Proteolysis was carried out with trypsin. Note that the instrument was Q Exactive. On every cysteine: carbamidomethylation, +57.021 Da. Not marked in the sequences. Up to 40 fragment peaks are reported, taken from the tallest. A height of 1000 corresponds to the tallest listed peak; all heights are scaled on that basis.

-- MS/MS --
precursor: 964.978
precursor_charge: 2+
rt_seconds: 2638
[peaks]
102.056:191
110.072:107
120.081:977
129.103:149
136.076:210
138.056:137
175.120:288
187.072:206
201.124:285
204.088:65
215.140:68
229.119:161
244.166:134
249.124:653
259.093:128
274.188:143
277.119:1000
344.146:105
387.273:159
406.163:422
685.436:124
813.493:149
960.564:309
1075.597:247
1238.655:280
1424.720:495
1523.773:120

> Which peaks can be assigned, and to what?
175.12 y1 +R, 274.19 y2 +V, 387.27 y3 +I, 685.44 y6 +NAL, 813.49 y7 +Q, 960.56 y8 +F, 1075.60 y9 +D, 1238.66 y10 +Y, 1424.72 y12 +GE, 277.12 b2 +FE, 406.16 b3 +E, 249.12 a2, 187.07 internal GE, 201.12 internal EV-CO, 229.12 internal EV, 259.09 internal EE, 102.06 imm E, 120.08 imm F, 136.08 imm Y

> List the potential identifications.
1) FEEVGEYDFQNALIVR [0.99]

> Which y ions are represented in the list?
y1, y2, y3, y6, y7, y8, y9, y10 and y12.

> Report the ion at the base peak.
The ion b2 gives the peak at m/z 277.119; it corresponds to the first 2 residues (FE), charge 1+.

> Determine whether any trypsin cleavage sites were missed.
Count: 0.

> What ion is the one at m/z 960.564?
The signal at m/z 960.564 is annotated y8: the last 8 residues (FQNALIVR), charge 1+.